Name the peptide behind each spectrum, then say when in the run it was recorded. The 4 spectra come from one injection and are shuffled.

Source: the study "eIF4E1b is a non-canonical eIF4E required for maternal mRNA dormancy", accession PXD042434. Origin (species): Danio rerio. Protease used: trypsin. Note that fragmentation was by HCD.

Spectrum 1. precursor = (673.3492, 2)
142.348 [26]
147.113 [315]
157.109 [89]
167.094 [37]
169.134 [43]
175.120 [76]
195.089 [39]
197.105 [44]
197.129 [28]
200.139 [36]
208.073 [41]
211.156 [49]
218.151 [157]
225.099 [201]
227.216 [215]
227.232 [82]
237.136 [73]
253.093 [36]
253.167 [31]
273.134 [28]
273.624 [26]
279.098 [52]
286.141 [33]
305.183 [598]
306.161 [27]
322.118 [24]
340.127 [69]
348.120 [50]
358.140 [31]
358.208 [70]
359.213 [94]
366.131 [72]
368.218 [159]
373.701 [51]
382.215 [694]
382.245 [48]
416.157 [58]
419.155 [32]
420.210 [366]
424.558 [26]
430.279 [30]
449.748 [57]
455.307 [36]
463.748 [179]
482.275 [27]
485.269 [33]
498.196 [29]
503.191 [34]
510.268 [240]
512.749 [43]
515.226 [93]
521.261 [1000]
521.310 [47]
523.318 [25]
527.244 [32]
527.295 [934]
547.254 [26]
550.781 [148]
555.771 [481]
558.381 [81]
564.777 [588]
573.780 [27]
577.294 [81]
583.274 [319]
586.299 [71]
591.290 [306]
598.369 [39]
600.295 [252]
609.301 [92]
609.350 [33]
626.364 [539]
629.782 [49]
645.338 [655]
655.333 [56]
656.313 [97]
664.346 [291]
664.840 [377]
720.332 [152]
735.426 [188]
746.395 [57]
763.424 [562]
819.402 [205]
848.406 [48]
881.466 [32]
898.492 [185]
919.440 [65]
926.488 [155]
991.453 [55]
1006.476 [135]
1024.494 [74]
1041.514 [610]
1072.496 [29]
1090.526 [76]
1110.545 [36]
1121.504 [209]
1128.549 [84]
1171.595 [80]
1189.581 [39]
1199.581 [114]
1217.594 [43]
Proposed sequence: RVVGDVHYDSAK (0.99)
Explained peaks:
m/z 147.113: y_1
m/z 200.139: y_2-H2O
m/z 218.151: y_2
m/z 237.136: int. VH
m/z 279.098: int. YD
m/z 305.183: y_3
m/z 348.120: int. YDS-H2O
m/z 366.131: int. YDS
m/z 373.701: b_7-NH3++
m/z 382.215: b_7++
m/z 416.157: int. HYD
m/z 420.210: y_4
m/z 463.748: b_8++
m/z 503.191: int. HYDS
m/z 510.268: b_5-NH3
m/z 512.749: b_9-NH3++
m/z 515.226: int. DVHY
m/z 521.261: b_9++
m/z 527.295: b_5
m/z 555.771: b_10-H2O++
m/z 564.777: b_10++
m/z 583.274: y_5
m/z 591.290: b_11-H2O++
m/z 598.369: a_6
m/z 600.295: b_11++
m/z 626.364: b_6
m/z 664.346: precursor-H2O++
m/z 664.840: precursor-NH3++
m/z 720.332: y_6
m/z 735.426: a_7
m/z 746.395: b_7-NH3
m/z 763.424: b_7
m/z 819.402: y_7
m/z 898.492: a_8
m/z 926.488: b_8
m/z 991.453: y_9
m/z 1024.494: b_9-NH3
m/z 1041.514: b_9
m/z 1090.526: y_10
m/z 1110.545: b_10-H2O
m/z 1128.549: b_10
m/z 1171.595: a_11
m/z 1189.581: y_11
m/z 1199.581: b_11
Elution time: 20.2 minutes

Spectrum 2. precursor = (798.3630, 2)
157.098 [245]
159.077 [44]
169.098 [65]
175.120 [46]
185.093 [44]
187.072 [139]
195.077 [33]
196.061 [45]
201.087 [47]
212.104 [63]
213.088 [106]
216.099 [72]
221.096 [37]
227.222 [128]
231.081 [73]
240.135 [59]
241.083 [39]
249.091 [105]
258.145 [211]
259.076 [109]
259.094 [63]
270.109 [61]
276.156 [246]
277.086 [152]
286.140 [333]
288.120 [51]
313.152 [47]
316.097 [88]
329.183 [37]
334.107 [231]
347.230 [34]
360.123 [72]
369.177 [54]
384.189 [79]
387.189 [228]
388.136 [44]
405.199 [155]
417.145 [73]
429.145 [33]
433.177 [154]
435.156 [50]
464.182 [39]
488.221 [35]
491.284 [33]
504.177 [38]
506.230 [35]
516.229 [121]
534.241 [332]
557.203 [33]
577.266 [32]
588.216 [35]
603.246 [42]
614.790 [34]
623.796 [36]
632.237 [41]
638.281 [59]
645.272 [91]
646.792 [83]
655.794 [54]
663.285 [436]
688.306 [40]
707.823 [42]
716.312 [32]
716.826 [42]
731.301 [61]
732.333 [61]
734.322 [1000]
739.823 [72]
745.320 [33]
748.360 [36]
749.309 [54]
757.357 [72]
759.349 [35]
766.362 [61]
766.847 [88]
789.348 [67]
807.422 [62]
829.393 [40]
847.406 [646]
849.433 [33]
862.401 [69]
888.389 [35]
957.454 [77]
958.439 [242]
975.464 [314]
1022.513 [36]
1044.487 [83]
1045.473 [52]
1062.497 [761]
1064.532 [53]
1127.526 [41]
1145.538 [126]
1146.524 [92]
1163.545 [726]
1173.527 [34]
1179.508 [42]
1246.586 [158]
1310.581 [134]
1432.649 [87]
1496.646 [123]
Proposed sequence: VGEM(+15.99)TSQLAEEEEK (0.99)
Explained peaks:
m/z 157.098: b_2
m/z 159.077: int. GE-CO
m/z 187.072: int. GE
m/z 201.087: int. AE
m/z 216.099: int. SQ
m/z 221.096: int. M(+15.99)T-CO
m/z 231.081: int. M(+15.99)T-H2O
m/z 241.083: int. EE-H2O
m/z 249.091: int. M(+15.99)T
m/z 258.145: a_3
m/z 259.076: int. EM(+15.99)-H2O
m/z 259.094: int. EE
m/z 276.156: y_2
m/z 277.086: int. EM(+15.99)
m/z 286.140: b_3
m/z 316.097: int. GEM(+15.99)-H2O
m/z 329.183: int. SQL
m/z 334.107: int. GEM(+15.99)
m/z 369.177: b_4-CH4SO
m/z 387.189: y_3-H2O
m/z 388.136: int. EEE
m/z 405.199: y_3
m/z 433.177: b_4
m/z 435.156: int. GEM(+15.99)T
m/z 464.182: int. M(+15.99)TSQ
m/z 516.229: y_4-H2O
m/z 534.241: y_4
m/z 603.246: b_6-H2O
m/z 623.796: y_11-CH4SO++
m/z 645.272: y_5-H2O
m/z 646.792: y_11-H2O++
m/z 655.794: y_11++
m/z 663.285: y_5
m/z 716.312: y_6-H2O
m/z 731.301: b_7-H2O
m/z 734.322: y_6
m/z 739.823: y_13-H2O++
m/z 749.309: b_7
m/z 766.362: precursor-CH4SO++
m/z 789.348: precursor-H2O++
m/z 829.393: y_7-H2O
m/z 847.406: y_7
m/z 862.401: b_8
m/z 957.454: y_8-H2O
m/z 958.439: y_8-NH3
m/z 975.464: y_8
m/z 1045.473: y_9-NH3
m/z 1127.526: b_11-CH4SO
m/z 1145.538: y_10-H2O
m/z 1146.524: y_10-NH3
m/z 1163.545: y_10
m/z 1246.586: y_11-CH4SO
m/z 1310.581: y_11
m/z 1432.649: y_13-CH4SO
m/z 1496.646: y_13
Elution time: 38.2 minutes

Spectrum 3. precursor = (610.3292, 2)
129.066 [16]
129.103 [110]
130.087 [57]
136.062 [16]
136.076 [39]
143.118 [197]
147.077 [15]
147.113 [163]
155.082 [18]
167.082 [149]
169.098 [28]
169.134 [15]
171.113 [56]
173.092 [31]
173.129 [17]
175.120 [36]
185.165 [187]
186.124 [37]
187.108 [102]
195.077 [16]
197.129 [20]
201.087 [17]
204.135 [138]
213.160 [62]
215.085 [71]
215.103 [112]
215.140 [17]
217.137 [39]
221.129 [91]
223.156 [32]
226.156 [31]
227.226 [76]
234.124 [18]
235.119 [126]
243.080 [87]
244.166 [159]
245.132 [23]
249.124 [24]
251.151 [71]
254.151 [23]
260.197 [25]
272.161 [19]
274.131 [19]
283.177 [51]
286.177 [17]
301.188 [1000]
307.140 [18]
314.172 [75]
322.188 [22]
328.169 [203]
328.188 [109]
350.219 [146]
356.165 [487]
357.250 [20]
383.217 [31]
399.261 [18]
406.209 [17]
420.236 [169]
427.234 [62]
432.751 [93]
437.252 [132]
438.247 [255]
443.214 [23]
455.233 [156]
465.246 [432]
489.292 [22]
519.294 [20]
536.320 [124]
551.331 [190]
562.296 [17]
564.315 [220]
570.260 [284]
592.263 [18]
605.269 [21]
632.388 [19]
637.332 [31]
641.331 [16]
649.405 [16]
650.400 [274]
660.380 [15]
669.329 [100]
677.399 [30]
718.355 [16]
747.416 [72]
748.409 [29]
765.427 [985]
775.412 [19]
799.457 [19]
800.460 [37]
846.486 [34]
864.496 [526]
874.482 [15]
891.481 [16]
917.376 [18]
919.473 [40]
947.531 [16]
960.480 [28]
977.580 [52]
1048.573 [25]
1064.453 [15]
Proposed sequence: (-17.03)-QMIVDVLHPGK (0.99)
Explained peaks:
m/z 129.103: y_1-H2O
m/z 130.087: y_1-NH3
m/z 147.113: y_1
m/z 155.082: int. PG
m/z 185.165: int. IV-CO
m/z 186.124: y_2-H2O
m/z 187.108: y_2-NH3
m/z 204.135: y_2
m/z 213.160: int. IV
m/z 215.085: a_2
m/z 215.103: int. VD
m/z 217.137: int. MI-CO
m/z 223.156: int. LH-CO
m/z 235.119: int. HP
m/z 243.080: b_2
m/z 245.132: int. MI
m/z 251.151: int. LH
m/z 283.177: y_3-H2O
m/z 301.188: y_3
m/z 314.172: int. VDV
m/z 328.169: a_3
m/z 328.188: int. IVD
m/z 350.219: int. VLH
m/z 356.165: b_3
m/z 383.217: y_7++
m/z 420.236: y_4-H2O
m/z 432.751: y_8++
m/z 438.247: y_4
m/z 455.233: b_4
m/z 465.246: int. DVLH
m/z 489.292: y_9++
m/z 551.331: y_5
m/z 570.260: b_5
m/z 641.331: a_6
m/z 650.400: y_6
m/z 669.329: b_6
m/z 747.416: y_7-H2O
m/z 765.427: y_7
m/z 846.486: y_8-H2O
m/z 864.496: y_8
m/z 891.481: a_8
m/z 919.473: b_8
m/z 977.580: y_9
Elution time: 88.6 minutes

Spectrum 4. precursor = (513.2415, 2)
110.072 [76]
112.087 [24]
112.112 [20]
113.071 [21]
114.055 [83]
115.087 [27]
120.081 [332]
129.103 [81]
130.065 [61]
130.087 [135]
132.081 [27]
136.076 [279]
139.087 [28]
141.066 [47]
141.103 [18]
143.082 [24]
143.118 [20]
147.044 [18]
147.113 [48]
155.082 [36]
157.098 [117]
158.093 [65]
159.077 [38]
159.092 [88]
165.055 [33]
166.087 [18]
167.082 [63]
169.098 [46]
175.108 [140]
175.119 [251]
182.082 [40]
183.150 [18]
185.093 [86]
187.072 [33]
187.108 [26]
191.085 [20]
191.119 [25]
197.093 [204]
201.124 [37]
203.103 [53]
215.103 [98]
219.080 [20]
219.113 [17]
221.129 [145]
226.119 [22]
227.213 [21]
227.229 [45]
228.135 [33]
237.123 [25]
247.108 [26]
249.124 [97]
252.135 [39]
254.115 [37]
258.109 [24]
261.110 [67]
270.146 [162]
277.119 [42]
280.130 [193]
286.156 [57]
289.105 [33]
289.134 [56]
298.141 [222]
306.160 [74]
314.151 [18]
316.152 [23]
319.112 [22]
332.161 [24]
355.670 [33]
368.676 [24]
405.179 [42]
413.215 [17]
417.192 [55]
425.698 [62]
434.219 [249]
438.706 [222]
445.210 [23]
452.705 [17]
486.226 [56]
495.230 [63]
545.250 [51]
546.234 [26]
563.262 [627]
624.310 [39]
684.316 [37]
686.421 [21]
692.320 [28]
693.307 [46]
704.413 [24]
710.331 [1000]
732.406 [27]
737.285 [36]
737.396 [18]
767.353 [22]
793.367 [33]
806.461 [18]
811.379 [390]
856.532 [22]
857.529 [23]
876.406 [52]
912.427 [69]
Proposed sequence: (+42.01)-ATTFEQMR (0.99)
Explained peaks:
m/z 112.087: imm(R-NH3)
m/z 114.055: b_1
m/z 120.081: imm(F)
m/z 158.093: y_1-NH3
m/z 175.108: int. TT-CO
m/z 175.119: y_1
m/z 185.093: int. TT-H2O
m/z 187.108: a_2
m/z 197.093: b_2-H2O
m/z 203.103: int. TT
m/z 215.103: b_2
m/z 221.129: int. TF-CO
m/z 249.124: int. TF
m/z 258.109: int. EQ
m/z 277.119: int. FE
m/z 289.134: y_2-NH3
m/z 298.141: b_3-H2O
m/z 306.160: y_2
m/z 316.152: b_3
m/z 355.670: y_5++
m/z 405.179: int. FEQ
m/z 417.192: y_3-NH3
m/z 434.219: y_3
m/z 445.210: b_4-H2O
m/z 545.250: y_4-H2O
m/z 546.234: y_4-NH3
m/z 563.262: y_4
m/z 692.320: y_5-H2O
m/z 693.307: y_5-NH3
m/z 710.331: y_5
m/z 793.367: y_6-H2O
m/z 811.379: y_6
m/z 912.427: y_7
Elution time: 72.9 minutes